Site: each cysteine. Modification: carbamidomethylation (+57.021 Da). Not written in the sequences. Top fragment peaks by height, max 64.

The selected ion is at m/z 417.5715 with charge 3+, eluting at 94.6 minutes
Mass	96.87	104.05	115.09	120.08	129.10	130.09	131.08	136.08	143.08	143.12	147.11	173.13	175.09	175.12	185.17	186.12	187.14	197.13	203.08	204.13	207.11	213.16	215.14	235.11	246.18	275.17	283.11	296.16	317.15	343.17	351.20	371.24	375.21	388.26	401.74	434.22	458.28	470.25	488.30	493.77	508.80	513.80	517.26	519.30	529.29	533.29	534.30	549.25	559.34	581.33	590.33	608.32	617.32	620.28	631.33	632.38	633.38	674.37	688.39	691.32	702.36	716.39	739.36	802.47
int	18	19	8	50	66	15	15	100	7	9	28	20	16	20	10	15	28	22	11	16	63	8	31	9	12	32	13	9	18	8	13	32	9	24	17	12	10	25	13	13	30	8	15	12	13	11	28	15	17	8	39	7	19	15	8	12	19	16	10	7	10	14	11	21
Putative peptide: AYTLKEEGIVK
Assignment confidence: 0.99
Calculated monoisotopic mass: 1249.6918 Da
Mass error: +0.7 ppm
Explained intensity: 35%
Stretches of unproven order: E6-I9
Fragment assignments: 129.10 -> y1-18, 130.09 -> y1-17, 136.08 -> Y immonium, 147.11 -> y1, 207.11 -> a2, 235.11 -> b2, 246.18 -> y2, 401.74 -> y7^2, 458.28 -> y8^2, 508.80 -> y9^2, 581.33 -> y10-18^2, 590.33 -> y10^2, 674.37 -> y6, 802.47 -> y7

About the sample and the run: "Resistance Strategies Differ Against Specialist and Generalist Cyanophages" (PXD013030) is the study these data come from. Proteins were digested with trypsin. Spectra were acquired by HCD fragmentation; the instrument was Q Exactive.